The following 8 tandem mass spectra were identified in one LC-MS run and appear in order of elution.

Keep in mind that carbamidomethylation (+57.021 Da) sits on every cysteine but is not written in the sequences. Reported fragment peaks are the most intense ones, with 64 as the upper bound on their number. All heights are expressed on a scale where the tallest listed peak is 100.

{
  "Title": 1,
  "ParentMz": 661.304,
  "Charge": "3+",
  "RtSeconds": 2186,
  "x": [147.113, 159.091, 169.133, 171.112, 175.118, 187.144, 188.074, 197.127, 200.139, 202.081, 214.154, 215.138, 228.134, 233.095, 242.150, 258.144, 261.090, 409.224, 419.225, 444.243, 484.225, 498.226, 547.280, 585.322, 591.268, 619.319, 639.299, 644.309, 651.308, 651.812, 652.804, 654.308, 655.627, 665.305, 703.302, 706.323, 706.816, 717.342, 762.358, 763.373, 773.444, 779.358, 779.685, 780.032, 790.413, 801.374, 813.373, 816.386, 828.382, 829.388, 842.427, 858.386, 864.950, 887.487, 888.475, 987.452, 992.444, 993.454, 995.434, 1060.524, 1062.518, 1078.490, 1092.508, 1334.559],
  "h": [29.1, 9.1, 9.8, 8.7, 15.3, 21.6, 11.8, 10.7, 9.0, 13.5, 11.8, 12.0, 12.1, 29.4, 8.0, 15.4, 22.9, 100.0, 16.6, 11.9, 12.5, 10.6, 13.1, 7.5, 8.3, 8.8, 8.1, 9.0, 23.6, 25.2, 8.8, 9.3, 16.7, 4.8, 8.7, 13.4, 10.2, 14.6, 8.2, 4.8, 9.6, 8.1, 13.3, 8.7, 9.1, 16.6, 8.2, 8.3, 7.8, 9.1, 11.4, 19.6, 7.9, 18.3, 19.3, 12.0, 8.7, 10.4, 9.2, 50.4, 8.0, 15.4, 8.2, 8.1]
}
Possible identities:
* ARVECQNHWFTYNEK (prob. 90%)
Assigned peaks: y1 = 147.113; immonium W = 159.091; y2-H2O = 258.144; b8++ = 498.226; b9++ = 591.268; y5 = 654.308; precursor-NH3+++ = 655.627; b11-H2O++ = 706.323; b11-NH3++ = 706.816; y6 = 801.374; b7 = 858.386; y7 = 987.452; b8 = 995.434
Another precursor seems to contribute: MEGDDIIQSGQK, charge 2, m/z 660.81; its peaks: b2 = 261.090; y4 = 419.225; y5 = 547.280; y7 = 773.444; y8 = 888.475; y10 = 1060.524

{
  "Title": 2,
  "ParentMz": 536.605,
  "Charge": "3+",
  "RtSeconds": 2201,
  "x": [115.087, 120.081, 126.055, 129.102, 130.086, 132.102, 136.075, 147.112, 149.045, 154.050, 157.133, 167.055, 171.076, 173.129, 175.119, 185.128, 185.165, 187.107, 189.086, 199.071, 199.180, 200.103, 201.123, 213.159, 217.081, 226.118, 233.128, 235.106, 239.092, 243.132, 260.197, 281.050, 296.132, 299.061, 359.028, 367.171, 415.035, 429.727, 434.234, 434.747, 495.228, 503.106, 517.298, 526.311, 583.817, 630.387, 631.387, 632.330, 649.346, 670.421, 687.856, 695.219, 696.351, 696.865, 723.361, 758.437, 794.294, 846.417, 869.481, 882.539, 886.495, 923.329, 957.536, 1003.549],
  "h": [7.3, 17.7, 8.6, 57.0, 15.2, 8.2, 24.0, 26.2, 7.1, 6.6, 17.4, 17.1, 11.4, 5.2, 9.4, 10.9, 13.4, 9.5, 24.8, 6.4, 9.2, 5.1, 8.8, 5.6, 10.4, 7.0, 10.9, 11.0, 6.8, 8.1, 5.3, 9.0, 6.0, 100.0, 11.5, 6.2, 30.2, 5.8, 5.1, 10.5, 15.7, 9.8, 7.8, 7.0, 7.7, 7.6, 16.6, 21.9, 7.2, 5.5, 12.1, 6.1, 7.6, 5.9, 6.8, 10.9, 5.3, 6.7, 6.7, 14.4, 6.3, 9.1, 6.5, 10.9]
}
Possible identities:
* SEQDEHPAAALQAIK (prob. 90%)
Assigned peaks: y1-H2O = 129.102; y1-NH3 = 130.086; y1 = 147.112; a2 = 189.086; b2-H2O = 199.071; b2 = 217.081; y2 = 260.197; y12++ = 632.330; y13-NH3++ = 687.856; y9 = 882.539

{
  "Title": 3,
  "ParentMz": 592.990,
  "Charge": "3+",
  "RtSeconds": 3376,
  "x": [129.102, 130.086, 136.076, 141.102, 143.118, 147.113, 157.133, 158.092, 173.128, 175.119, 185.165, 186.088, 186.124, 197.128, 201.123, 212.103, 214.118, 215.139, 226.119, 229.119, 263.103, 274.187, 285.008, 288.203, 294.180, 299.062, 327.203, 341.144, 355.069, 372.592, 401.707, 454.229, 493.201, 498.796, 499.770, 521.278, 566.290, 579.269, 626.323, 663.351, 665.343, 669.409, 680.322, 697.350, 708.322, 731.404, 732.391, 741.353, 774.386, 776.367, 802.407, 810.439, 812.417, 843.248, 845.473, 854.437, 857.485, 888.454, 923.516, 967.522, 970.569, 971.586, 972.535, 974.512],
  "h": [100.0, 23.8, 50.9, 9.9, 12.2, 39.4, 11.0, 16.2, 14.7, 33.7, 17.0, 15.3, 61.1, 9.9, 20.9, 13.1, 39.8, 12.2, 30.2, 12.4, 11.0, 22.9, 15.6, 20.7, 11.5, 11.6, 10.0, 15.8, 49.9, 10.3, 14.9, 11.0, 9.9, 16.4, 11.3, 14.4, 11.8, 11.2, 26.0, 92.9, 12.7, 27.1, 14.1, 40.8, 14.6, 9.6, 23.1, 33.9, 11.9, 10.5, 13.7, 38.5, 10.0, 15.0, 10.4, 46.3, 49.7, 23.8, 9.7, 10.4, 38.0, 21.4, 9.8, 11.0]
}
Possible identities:
* DLKPENILLDGEGHVK (prob. 90%)
Assigned peaks: y1-H2O = 129.102; y1-NH3 = 130.086; y1 = 147.113; a2 = 201.123; b2 = 229.119; y6 = 626.323; b6-NH3 = 680.322; b6 = 697.350; y7 = 741.353; b7 = 810.439; y8 = 854.437; b8 = 923.516; y9 = 967.522
Another precursor seems to contribute: PNEITIDDLR, charge 2, m/z 593.31; its peaks: y1 = 175.119; b2 = 212.103; y2 = 288.203; b3 = 341.144; b4 = 454.229; y6 = 732.391; y7 = 845.473; y8 = 974.512

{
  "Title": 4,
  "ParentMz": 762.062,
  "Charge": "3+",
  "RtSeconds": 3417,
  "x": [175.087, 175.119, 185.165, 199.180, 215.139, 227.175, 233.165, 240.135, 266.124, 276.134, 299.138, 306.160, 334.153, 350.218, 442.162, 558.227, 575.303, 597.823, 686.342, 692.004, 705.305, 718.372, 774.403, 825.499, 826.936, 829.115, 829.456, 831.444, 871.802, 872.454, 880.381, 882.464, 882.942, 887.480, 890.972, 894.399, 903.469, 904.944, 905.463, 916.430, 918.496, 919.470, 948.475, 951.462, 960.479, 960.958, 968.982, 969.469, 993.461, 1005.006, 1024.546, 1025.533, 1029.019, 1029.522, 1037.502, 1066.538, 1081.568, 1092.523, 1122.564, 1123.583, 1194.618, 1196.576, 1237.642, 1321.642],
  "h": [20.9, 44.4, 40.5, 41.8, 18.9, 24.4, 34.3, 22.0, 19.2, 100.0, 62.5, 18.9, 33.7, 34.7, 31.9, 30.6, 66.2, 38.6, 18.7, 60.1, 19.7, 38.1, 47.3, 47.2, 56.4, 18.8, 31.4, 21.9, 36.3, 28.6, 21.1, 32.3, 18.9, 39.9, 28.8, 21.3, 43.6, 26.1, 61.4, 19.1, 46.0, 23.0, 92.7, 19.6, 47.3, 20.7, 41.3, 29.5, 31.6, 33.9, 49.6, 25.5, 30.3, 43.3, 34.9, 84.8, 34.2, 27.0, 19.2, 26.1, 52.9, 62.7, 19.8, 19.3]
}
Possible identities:
* GAFIDQSQSLNVHIAQPTTEK (prob. 90%)
Assigned peaks: b3 = 276.134; y5 = 575.303; y6-NH3 = 686.342; y7 = 774.403; y15++ = 826.936; y16-NH3++ = 882.464; y8 = 887.480; y16++ = 890.972; b9-H2O = 916.430; y17++ = 948.475; b19++ = 1005.006; y9 = 1024.546; y11 = 1237.642
Another precursor seems to contribute: VIHQADDDVVKYCNDILLR, charge 3, m/z 762.72; its peaks: y1 = 175.119; b3 = 350.218; b8 = 894.399; y7 = 903.469; b9 = 993.461; y8 = 1066.538

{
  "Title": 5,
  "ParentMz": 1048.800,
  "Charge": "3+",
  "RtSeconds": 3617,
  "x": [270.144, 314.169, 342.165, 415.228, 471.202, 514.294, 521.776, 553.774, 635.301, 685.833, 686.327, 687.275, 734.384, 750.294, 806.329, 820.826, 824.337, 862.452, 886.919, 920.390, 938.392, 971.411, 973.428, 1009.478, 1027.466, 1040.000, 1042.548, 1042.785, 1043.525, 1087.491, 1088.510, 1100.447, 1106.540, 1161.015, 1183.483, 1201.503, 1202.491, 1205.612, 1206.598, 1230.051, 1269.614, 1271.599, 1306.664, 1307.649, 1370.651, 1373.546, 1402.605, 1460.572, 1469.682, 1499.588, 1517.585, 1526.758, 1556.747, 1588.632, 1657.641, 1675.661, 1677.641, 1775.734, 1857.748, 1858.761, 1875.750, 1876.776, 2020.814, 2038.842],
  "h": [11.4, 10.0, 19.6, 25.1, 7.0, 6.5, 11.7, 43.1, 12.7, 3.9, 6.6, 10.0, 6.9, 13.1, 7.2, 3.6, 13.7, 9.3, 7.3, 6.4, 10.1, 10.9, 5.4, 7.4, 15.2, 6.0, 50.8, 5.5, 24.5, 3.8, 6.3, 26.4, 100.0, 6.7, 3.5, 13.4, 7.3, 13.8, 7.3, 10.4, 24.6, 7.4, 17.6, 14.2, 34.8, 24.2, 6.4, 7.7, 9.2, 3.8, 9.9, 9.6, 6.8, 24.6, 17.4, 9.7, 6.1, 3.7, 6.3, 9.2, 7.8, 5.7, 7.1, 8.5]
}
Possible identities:
* (+42.01)-ADIEDTHFETGDSGASVTYPM(+15.99)QCSALRK (prob. 99%)
Assigned peaks: a3 = 314.169; b3 = 342.165; b4 = 471.202; y9-CH4SO++ = 521.776; y9++ = 553.774; y10++ = 635.301; y11++ = 685.833; b6 = 687.275; b14-H2O++ = 750.294; b7-H2O = 806.329; b7 = 824.337; y7 = 862.452; b18++ = 938.392; b8 = 971.411; y8 = 1009.478; precursor-CH4SO+++ = 1027.466; precursor-H2O+++ = 1042.785; y20++ = 1087.491; b9 = 1100.447; y9 = 1106.540; y21++ = 1161.015; b10-H2O = 1183.483; b10 = 1201.503; y10 = 1269.614; y11 = 1370.651; b12 = 1373.546; b13 = 1460.572; b14-H2O = 1499.588; b14 = 1517.585; y13 = 1556.747; b15 = 1588.632; b16-H2O = 1657.641; b16 = 1675.661; b18-H2O = 1857.748; b18-H2O M+1 = 1858.761; b19-H2O = 2020.814; b19 = 2038.842

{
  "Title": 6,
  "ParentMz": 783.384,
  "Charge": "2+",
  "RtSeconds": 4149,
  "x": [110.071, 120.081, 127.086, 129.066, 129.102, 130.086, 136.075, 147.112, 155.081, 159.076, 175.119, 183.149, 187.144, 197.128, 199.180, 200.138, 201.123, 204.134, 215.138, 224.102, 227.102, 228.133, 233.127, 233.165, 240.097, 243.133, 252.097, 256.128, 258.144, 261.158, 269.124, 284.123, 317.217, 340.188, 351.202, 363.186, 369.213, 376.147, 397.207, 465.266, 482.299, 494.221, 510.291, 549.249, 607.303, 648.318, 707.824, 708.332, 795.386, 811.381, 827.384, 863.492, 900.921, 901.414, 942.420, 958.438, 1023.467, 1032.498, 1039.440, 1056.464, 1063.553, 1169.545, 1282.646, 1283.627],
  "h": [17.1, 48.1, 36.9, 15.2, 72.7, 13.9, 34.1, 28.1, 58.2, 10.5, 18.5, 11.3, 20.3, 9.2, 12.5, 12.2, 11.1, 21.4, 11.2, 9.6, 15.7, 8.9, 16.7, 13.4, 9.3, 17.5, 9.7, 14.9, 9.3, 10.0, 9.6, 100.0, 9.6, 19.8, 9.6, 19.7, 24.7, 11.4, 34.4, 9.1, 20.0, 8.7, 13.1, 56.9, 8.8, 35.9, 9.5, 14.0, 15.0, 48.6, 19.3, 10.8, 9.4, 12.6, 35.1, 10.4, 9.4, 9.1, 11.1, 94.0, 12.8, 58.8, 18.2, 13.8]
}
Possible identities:
* GPELLNMYVGESEK (prob. 90%)
Assigned peaks: a2 = 127.086; y1-H2O = 129.102; y1-NH3 = 130.086; immonium Y = 136.075; y1 = 147.112; b2 = 155.081; int. LN-CO = 200.138; int. EL-CO = 215.138; int. PE = 227.102; int. LN = 228.133; int. EL = 243.133; a3 = 256.128; y2-H2O = 258.144; b3 = 284.123; int. PEL = 340.188; y3 = 363.186; a4 = 369.213; b4 = 397.207; a5 = 482.299; b5 = 510.291; y5 = 549.249; b6-NH3 = 607.303; y6 = 648.318; y7 = 811.381; b8-NH3 = 901.414; y8 = 942.420; y9-NH3 = 1039.440; y9 = 1056.464; y10 = 1169.545

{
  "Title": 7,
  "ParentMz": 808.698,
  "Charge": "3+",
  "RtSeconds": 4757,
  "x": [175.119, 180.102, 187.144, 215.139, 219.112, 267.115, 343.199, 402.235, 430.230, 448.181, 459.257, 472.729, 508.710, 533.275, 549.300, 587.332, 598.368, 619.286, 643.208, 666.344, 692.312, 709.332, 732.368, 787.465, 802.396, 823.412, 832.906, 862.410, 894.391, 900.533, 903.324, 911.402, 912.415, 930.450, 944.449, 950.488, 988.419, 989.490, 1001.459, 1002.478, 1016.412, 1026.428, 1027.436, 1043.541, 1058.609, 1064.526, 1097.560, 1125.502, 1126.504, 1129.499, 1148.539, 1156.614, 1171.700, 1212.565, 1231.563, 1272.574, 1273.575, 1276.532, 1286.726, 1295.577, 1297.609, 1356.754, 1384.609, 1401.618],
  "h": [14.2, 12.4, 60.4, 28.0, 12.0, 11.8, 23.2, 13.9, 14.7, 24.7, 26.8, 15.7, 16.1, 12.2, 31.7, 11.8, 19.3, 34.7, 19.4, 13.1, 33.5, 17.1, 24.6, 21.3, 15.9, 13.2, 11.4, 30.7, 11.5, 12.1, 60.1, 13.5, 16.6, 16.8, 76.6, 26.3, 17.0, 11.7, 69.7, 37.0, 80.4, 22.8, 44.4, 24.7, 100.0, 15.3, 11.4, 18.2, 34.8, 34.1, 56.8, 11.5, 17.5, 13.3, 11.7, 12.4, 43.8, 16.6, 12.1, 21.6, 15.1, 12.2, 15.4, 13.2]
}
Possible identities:
* DMHGDSPYLIM(+15.99)FGPDICGPGTK (prob. 99%)
Assigned peaks: y4 = 402.235; y5 = 459.257; y9++ = 472.729; b9++ = 508.710; y6 = 619.286; b6 = 643.208; y7 = 732.368; b16-H2O++ = 894.391; b8 = 903.324; y9 = 944.449; a9 = 988.419; b9 = 1016.412; b10 = 1129.499; y11 = 1148.539; b11 = 1276.532; y12 = 1295.577

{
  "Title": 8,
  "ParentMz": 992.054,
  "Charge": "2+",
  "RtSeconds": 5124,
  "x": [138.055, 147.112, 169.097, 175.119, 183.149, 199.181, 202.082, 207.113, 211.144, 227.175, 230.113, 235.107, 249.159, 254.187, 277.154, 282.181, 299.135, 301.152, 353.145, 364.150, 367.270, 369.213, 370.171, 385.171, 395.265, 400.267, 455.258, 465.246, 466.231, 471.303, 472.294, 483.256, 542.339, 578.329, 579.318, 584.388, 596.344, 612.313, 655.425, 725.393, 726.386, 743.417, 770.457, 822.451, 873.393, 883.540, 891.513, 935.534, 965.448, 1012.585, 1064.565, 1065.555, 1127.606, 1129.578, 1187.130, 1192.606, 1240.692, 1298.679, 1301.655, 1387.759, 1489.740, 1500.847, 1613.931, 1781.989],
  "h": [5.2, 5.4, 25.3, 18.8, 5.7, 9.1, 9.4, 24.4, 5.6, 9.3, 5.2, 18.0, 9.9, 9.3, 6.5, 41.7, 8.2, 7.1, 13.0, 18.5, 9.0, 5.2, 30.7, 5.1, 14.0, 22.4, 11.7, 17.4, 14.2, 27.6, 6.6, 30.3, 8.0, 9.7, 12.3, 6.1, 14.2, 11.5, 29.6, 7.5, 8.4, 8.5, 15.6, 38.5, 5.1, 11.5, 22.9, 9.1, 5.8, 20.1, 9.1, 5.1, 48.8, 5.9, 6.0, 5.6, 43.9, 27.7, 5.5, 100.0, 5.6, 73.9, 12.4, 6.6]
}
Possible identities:
* NSPAIIFIDELDAIAPKR (prob. 99%)
Assigned peaks: int. PA = 169.097; y1 = 175.119; int. II-CO = 199.181; b2 = 202.082; int. II = 227.175; int. PAI = 282.181; b3 = 299.135; b4-NH3 = 353.145; int. SPAI = 369.213; b4 = 370.171; int. PAII = 395.265; y3 = 400.267; b5-H2O = 465.246; b5-NH3 = 466.231; y4 = 471.303; b5 = 483.256; b6-H2O = 578.329; b6-NH3 = 579.318; y5 = 584.388; b6 = 596.344; y6 = 655.425; b7-H2O = 725.393; b7-NH3 = 726.386; b7 = 743.417; y7 = 770.457; y8 = 883.540; y16++ = 891.513; y9 = 1012.585; y10 = 1127.606; y11 = 1240.692; y12 = 1387.759; y13 = 1500.847; y14 = 1613.931

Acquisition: The biological material was derived from Nasonia vitripennis. Enzyme used for proteolysis: trypsin. These spectra were measured on Q Exactive HF.